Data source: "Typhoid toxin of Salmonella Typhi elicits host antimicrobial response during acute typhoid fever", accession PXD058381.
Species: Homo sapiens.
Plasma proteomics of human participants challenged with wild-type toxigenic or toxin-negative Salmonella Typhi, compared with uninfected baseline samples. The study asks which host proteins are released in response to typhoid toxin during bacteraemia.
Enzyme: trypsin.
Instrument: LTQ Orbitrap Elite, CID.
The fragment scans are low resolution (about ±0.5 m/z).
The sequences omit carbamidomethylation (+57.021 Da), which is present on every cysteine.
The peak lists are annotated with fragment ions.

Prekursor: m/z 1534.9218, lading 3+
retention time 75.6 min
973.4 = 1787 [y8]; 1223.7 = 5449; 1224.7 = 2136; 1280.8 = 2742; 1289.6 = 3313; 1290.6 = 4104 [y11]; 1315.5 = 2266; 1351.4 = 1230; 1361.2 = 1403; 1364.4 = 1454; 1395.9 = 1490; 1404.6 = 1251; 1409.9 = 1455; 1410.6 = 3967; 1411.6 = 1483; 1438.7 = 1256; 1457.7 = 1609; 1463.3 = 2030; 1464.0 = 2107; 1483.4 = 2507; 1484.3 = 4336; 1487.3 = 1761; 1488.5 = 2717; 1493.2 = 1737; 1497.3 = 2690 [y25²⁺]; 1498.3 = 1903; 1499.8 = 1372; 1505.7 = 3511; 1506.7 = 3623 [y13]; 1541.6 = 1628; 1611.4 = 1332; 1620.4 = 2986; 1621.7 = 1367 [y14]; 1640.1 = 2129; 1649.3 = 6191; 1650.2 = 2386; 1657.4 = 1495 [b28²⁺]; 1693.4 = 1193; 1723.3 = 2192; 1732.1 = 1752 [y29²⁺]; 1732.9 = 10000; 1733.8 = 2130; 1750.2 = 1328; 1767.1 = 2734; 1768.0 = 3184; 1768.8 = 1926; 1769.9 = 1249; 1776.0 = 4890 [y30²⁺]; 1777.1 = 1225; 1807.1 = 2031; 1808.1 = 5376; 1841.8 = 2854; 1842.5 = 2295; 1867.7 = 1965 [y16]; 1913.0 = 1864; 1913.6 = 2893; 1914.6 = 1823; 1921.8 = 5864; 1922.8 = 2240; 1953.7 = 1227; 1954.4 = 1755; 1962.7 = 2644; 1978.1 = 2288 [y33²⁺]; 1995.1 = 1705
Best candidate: QSGSECICMSPEEDCSHHSEDLCVFDTDSN[+0.9840]DYFTSPACK, 55% / QSGSECICMSPEEDCSHHSEDLCVFDTDSNDYFTSPACK isolated at M+1, 10%
Deamidation and a 13C precursor both add about 1 Da.
Observed mass: 4601.744 Da